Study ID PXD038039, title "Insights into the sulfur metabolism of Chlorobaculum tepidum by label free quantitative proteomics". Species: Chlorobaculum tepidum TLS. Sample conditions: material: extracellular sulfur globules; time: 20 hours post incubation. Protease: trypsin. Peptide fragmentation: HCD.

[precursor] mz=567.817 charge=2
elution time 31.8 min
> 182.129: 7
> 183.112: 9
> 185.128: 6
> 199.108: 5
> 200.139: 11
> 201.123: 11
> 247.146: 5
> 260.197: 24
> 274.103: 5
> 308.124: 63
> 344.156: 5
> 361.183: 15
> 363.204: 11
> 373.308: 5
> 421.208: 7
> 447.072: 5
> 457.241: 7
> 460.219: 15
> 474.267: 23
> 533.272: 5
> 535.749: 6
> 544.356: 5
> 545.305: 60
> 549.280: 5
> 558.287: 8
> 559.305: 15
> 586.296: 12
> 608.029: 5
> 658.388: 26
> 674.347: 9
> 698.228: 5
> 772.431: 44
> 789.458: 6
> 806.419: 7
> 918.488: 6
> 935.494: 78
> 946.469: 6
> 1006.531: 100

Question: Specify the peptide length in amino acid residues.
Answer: Residues: 10.

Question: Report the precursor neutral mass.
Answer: With 1.00728 as the proton mass, (m/z − 1.00728) × 2 = 1133.619 Da.

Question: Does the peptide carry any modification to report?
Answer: No modification to report.

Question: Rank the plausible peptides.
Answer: KAYNLAIGER
P(correct): 0.99

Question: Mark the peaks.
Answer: 361.18 y3 | 474.27 y4 | 545.31 y5 | 658.39 y6 | 772.43 y7 | 935.49 y8 | 1006.53 y9 | 200.14 b2 | 363.20 b3 | 344.16 y3-NH3 | 457.24 y4-NH3 | 182.13 b2-H2O | 183.11 b2-NH3 | 460.22 b4-NH3 | 559.31 p-NH3²⁺ | 185.13 internal-LA

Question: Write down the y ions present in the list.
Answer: y3, y4, y5, y6, y7, y8 and y9.

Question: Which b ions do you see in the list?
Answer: b2 and b3.

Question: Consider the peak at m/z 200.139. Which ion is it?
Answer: You are looking at b2 at m/z 200.139, which corresponds to the first 2 residues (KA), charge 1+.

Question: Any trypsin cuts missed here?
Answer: The count is 1, after K1.